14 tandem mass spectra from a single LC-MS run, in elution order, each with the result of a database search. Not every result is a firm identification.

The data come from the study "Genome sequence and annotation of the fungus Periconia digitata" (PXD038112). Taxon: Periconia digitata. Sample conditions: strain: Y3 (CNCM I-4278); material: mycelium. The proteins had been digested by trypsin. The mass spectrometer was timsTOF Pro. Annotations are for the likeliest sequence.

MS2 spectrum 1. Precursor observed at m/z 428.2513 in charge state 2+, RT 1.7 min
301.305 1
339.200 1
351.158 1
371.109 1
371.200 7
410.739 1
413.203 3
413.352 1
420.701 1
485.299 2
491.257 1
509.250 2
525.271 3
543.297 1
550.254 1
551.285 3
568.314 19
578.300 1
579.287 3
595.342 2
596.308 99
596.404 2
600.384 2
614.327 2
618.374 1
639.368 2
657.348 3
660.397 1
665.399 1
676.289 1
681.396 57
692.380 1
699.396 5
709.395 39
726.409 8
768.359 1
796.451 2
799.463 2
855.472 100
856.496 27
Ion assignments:
485.299  y5
699.396  y7 +VD
371.200  b3 +RVD
525.271  b5 +GP
596.308  b6 +A
709.395  b7 +I
578.300  b6-H2O
579.287  b6-NH3
568.314  a6
681.396  a7
339.200  internal GPAI
Interpretation: RVDGPAIK [70%]

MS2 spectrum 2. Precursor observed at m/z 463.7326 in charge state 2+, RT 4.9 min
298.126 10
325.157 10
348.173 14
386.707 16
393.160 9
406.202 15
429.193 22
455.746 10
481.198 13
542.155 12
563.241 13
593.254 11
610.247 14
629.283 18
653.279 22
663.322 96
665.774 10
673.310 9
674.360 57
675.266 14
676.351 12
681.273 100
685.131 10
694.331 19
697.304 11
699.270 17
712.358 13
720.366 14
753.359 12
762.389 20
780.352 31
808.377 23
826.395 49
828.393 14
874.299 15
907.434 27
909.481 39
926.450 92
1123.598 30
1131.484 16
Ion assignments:
674.360  y6
481.198  b4
610.247  b5 +E
681.273  b6 +A
780.352  b7 +V
348.173  b3-H2O
653.279  a6
926.450  prec
429.193  internal IDEA
Interpretation: DHIDEAVK [70%]

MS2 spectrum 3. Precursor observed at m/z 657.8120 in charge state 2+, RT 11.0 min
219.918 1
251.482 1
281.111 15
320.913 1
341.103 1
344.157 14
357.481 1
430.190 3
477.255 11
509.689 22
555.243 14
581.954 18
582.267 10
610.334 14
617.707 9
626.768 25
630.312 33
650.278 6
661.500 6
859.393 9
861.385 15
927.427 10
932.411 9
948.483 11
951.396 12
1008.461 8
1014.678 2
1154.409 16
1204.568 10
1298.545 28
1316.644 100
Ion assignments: no ion series assigned
Interpretation: not identified

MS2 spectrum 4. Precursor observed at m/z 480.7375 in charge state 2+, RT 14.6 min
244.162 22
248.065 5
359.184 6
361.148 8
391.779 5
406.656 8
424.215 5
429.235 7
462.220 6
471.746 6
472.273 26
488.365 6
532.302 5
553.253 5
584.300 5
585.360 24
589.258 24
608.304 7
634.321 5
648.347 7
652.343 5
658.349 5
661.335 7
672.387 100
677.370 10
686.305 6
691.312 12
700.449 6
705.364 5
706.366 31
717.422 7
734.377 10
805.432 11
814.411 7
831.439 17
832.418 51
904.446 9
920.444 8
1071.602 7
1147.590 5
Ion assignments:
244.162  y2 +PK
472.273  y4 +ID
585.360  y5 +I
672.387  y6 +S
832.418  y7 +C[Carbamidomethyl]
814.411  y7-H2O
Interpretation: GAC[Carbamidomethyl]SIIDPK [95%]
Explained intensity: 45%
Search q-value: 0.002
From protein: Probable Xaa-Pro aminopeptidase P (PDIGIT_LOCUS6331, A0A9W4UBJ9)
Species: Periconia digitata
Residues the ladder does not order: G1-A2, I6-D7, P8-K9

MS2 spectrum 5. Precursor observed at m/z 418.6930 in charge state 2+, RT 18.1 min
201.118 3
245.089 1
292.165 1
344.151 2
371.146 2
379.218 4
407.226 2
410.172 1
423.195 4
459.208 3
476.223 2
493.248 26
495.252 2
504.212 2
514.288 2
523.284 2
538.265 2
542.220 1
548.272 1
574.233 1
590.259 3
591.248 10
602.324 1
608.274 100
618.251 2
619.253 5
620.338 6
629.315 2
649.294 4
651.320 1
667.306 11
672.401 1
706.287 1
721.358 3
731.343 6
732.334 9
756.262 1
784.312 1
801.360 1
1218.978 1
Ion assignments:
493.248  y4
608.274  y5 +D
721.358  y6 +L
344.151  b3 +DLD
476.223  y4-NH3
590.259  y5-H2O
591.248  y5-NH3
Interpretation: DLDNFGR [55%]

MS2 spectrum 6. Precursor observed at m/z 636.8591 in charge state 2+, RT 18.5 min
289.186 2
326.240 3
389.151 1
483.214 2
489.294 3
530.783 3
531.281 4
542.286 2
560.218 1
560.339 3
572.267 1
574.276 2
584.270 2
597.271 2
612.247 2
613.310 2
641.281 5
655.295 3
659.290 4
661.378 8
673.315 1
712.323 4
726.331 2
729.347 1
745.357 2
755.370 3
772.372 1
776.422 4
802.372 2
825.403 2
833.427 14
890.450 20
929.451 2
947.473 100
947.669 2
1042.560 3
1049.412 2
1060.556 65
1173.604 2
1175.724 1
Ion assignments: no ion series assigned
Interpretation: unassigned

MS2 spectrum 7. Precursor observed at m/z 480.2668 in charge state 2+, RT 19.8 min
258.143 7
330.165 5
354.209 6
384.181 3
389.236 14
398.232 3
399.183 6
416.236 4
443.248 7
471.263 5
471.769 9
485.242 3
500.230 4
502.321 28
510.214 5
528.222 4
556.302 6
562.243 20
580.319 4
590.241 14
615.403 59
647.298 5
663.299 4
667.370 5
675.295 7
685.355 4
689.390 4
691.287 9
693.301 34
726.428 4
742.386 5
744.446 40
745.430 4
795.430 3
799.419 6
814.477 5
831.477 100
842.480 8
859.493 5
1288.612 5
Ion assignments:
389.236  y3 +LEK
502.321  y4 +L
615.403  y5 +I
744.446  y6 +E
831.477  y7 +S
258.143  y2-H2O
726.428  y6-H2O
443.248  y8-NH3++
471.263  prec-H2O++
330.165  internal SEI
Interpretation: GASEILLEK [98%]
Explained intensity: 57%
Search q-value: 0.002
From protein: Calcium-transporting ATPase (PDIGIT_LOCUS1815, A0A9W4XQC6)
Species: Periconia digitata
Residues the ladder does not order: G1-A2, L7-K9

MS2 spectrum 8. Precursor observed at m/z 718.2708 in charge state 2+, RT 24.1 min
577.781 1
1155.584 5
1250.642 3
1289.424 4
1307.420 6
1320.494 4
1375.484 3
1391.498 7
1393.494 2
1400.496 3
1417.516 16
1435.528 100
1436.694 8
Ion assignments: no ion series assigned
Interpretation: no reliable match

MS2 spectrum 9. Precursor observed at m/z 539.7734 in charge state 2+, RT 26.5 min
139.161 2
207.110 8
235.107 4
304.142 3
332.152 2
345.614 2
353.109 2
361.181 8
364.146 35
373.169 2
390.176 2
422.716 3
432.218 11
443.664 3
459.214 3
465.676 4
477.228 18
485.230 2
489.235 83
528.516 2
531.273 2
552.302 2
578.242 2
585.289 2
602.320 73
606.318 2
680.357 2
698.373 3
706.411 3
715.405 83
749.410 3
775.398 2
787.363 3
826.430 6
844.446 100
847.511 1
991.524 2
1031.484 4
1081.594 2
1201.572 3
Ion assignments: no ion series assigned
Interpretation: no peptide assigned

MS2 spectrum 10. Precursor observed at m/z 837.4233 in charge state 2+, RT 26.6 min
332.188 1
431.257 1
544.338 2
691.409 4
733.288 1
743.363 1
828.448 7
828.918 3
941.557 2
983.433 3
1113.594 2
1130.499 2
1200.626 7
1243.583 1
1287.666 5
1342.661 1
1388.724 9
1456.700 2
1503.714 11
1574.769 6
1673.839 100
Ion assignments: no ion series assigned
Interpretation: unknown

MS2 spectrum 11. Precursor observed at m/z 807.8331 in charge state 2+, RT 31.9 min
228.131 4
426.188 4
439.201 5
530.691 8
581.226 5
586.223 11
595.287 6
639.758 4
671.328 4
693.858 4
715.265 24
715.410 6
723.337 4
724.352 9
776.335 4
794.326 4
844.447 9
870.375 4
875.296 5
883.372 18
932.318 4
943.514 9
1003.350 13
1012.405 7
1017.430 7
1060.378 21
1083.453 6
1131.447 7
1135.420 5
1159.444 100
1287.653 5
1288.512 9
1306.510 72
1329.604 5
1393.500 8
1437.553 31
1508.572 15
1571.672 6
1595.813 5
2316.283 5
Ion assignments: no ion series assigned
Interpretation: no peptide assigned

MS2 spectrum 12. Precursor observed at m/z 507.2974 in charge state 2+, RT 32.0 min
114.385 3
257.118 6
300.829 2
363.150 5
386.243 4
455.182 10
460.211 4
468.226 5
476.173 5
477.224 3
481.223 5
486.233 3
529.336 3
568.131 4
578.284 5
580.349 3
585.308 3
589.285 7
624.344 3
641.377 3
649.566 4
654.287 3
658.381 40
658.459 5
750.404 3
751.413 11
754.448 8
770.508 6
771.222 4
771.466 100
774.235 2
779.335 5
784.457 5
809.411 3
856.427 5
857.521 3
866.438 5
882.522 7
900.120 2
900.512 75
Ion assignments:
529.336  y4
658.381  y5 +E
771.466  y6 +L
386.243  y6++
900.512  y7 +E
754.448  y6-NH3
882.522  y7-H2O
Interpretation: IELEQILR [40%]

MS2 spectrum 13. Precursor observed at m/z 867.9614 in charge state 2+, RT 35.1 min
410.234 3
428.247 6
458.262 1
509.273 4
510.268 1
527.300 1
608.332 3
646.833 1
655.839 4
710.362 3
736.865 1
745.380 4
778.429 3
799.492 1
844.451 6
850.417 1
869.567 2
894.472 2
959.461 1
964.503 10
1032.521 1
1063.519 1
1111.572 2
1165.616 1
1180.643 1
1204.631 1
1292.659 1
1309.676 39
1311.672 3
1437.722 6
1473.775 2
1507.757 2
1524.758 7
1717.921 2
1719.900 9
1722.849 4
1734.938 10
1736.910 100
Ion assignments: no ion series assigned
Interpretation: unidentified

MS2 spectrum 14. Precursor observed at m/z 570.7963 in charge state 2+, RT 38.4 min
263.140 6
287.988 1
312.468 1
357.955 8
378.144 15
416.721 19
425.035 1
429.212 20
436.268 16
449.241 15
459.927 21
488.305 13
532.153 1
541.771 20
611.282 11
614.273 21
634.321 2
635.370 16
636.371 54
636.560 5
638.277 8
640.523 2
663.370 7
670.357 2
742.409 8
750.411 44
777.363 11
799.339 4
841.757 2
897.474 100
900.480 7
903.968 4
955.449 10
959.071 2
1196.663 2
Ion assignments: no ion series assigned
Interpretation: unidentified